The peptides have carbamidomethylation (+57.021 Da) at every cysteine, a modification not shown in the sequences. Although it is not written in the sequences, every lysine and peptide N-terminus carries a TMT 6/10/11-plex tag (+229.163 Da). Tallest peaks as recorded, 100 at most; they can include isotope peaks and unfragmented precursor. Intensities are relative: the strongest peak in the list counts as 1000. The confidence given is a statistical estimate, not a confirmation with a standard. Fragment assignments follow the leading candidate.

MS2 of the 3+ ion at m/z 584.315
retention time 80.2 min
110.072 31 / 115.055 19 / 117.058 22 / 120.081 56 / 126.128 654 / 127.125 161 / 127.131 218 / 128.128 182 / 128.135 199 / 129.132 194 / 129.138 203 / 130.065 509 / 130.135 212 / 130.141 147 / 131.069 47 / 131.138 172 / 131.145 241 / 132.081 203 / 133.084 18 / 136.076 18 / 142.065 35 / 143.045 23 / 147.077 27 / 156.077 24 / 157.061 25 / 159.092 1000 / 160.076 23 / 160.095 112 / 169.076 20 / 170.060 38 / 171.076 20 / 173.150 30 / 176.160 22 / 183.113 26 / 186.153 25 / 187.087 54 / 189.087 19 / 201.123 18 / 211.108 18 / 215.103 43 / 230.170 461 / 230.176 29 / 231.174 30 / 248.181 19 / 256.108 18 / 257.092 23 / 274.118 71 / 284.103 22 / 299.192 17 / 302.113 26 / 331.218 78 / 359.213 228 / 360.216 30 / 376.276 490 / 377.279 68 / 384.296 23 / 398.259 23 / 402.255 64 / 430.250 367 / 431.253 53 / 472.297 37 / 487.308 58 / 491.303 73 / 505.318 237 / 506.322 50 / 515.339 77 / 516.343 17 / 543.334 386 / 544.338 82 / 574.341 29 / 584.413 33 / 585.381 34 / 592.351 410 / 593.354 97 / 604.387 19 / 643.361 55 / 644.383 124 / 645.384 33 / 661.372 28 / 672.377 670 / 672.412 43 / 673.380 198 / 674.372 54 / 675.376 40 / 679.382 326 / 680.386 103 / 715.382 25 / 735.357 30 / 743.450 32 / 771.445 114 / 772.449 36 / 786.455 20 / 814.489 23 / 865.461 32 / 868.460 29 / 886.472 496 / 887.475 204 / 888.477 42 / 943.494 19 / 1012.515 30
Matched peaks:
- 376.276: y1+ +K
- 505.318: y2+ +E
- 592.351: y3+ +S
- 679.382: y4+ +S
- 865.461: y5+ +W
- 359.213: b1+ +E
- 430.250: b2+ +A
- 543.334: b3+ +L
- 672.377: b4+ +E
- 771.445: b5+ +V
- 886.472: b6+ +D
- 487.308: y2-H2O+
- 574.341: y3-H2O+
- 661.372: y4-H2O+
- 868.460: b6-H2O+
- 331.218: a1+
- 402.255: a2+
- 515.339: a3+
- 644.383: a4+
- 743.450: a5+
- 215.103: VD internal
- 256.108: WS-H2O internal
- 274.118: WS internal
- 302.113: DW internal
- 159.092: imm. W
- 230.170: whole tag
- 126.128: reporter
- 127.125: reporter
- 127.131: reporter
- 128.128: reporter
- 128.135: reporter
- 129.132: reporter
- 129.138: reporter
- 130.135: reporter
- 130.141: reporter
- 131.138: reporter
- 131.145: reporter
- 160.095: imm. W isotope
- 231.174: whole tag isotope
- 360.216: b1+ isotope
- 377.279: y1+ isotope
- 431.253: b2+ isotope
- 506.322: y2+ isotope
- 516.343: a3+ isotope
- 544.338: b3+ isotope
- 593.354: y3+ isotope
- 645.384: a4+ isotope
- 673.380: b4+ isotope
- 680.386: y4+ isotope
- 772.449: b5+ isotope
- 887.475: b6+ isotope
- 888.477: b6+ 2nd isotope
Candidates:
- EALEVDWSSEK - 99%
Mods: only the fixed ones
Monoisotopic mass: 1749.9191 Da
Matched intensity: 82%
Backbone bonds with an ion: 10 of 10
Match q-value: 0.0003
From protein: SUMO-activating enzyme subunit 1 (SAE1, Q9UBE0)
Species: Homo sapiens
Measured neutral mass: 1749.923 Da
Order not shown by the fragments: none

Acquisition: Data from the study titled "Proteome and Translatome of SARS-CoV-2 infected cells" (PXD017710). The biological source of the sample is Homo sapiens. Recorded for this sample: run type: fraction series; material: cells; fraction: 3. For digestion, trypsin was used. MS instrument: Q Exactive HF | fragmentation: HCD.